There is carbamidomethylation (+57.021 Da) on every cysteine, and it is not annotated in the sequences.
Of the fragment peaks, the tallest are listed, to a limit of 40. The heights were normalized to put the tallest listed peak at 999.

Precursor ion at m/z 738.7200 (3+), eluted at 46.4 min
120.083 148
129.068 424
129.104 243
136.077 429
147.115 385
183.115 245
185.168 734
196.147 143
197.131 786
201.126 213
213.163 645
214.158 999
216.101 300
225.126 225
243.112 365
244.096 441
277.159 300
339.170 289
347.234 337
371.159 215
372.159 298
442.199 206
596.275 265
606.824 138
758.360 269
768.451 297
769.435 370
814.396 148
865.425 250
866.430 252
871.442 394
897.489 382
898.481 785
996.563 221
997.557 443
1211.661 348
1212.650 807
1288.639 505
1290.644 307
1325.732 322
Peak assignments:
mz,ion
147.115,y1 +K
347.234,y3 +SL
769.435,y7
898.481,y8 +E
997.557,y9 +V
1212.650,y11 +SQ
606.824,y11++
1325.732,y12 +I
129.104,y1-H2O
225.126,b2-NH3
339.170,b3-NH3
596.275,b5-NH3
758.360,b6-H2O
871.442,b7-H2O
214.158,a2
372.159,internal NQE
136.077,Imm-Y
Peptide call: QINQEYLISQVEGHQ[Deamidated]VSLK (0.55); or QINQEYLISQ[Deamidated]VEGHQVSLK (0.35)
The peaks do not settle the modification site.
Organism: Homo sapiens
Neutral mass: 2213.138 Da

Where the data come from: Sampled organism(s): Homo sapiens. Proteolysis: trypsin. Precursor fragmentation: HCD.